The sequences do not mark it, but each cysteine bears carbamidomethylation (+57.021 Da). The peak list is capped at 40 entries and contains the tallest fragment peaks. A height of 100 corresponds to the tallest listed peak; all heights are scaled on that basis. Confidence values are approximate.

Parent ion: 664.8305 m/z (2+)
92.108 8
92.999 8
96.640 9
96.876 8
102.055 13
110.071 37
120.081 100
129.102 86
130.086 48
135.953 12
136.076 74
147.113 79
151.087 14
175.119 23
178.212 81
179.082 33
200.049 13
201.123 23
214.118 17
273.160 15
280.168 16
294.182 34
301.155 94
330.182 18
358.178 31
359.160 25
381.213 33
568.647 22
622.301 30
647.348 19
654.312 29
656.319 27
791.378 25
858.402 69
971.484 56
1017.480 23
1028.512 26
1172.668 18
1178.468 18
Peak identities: 147.113 -> y1 +K | 294.182 -> y2 +F | 858.402 -> y7 | 971.484 -> y8 +I | 358.178 -> b3 +NKD | 129.102 -> y1-H2O | 130.086 -> y1-NH3 | 647.348 -> y6-H3PO4 | 1017.480 -> b9-H2O | 330.182 -> a3 | 656.319 -> prec-NH3++ | 120.081 -> F immonium
Best match: NKDIIGINS[+79.9663]FK (very strong)
Mods: phosphorylation on S9 | Molecular formula: C56H94N15O20P | Calculated mass: 1327.6537 Da | Precursor mass error: -5.5 ppm | Share of listed intensity explained: 45%

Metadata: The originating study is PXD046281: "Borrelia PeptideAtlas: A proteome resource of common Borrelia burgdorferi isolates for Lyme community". Organism of origin: Borreliella burgdorferi. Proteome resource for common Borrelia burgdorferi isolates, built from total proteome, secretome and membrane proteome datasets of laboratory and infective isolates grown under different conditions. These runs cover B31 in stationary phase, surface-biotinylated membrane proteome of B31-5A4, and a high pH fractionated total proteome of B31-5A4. Sample details: run type: fraction series; strain: B31-5A4; extract: total proteome, high pH reversed-phase fractionation; fraction: fraction 9.